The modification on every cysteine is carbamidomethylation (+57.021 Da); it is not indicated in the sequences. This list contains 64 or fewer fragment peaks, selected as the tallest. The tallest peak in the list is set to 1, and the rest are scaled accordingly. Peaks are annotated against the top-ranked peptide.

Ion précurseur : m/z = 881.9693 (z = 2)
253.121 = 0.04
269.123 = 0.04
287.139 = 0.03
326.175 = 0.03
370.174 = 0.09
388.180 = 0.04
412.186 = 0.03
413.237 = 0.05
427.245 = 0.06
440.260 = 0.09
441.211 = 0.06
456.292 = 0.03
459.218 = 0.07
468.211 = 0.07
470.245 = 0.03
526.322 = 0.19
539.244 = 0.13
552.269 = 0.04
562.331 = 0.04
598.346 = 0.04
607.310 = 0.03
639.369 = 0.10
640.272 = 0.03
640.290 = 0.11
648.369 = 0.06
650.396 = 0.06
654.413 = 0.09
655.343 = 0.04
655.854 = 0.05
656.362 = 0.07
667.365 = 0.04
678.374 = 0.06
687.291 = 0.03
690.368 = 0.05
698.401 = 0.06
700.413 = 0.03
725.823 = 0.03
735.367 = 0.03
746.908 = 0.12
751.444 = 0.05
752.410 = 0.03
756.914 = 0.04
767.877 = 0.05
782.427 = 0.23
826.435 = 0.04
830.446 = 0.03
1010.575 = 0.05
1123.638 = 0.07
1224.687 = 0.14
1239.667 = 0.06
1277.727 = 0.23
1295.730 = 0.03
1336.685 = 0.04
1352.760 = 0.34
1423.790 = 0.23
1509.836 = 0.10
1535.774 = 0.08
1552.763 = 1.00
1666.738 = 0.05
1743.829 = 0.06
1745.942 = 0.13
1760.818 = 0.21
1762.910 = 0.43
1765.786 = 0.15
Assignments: y2+ +AY at 253.121, y5+ +GAS at 468.211, y6+ +A at 539.244, y7+ +T at 640.290, y13+ at 1336.685, b4+ at 427.245, b5+ +V at 526.322, b6+ +K at 654.413, b8++ +PQ at 440.260, b9+ +M at 1010.575, b10+ +I at 1123.638, b10++ at 562.331, b11+ +T at 1224.687, b12+ +A at 1295.730, b12++ at 648.369, b13+ +G at 1352.760, b14+ +A at 1423.790, y8-H2O+ at 735.367, b12-H2O+ at 1277.727, b12-H2O++ at 639.369, b15-H2O++ at 746.908, b16-H2O++ at 782.427, int. ALEV at 413.237
Interpretation: LALEVKPQMITAGASAY
Reliability: 99%
Elemental formula: C79H131N19O24S; Bonds covered: 11 of 16; Protein match: Serine hydroxymethyltransferase (glyA, B2UM06); Observed mass: 1761.924 Da; Specificity: one end was not made by the enzyme

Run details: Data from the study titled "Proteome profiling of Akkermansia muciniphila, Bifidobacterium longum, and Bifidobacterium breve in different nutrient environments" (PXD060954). The sample originates from Akkermansia muciniphila ATCC BAA-835. The sample: strain: ATCC BAA-835; treatment: monoculture; medium: BHI base medium; material: cell pellet; time: 24 h. The digesting enzyme was trypsin. Analysis was carried out on timsTOF Pro.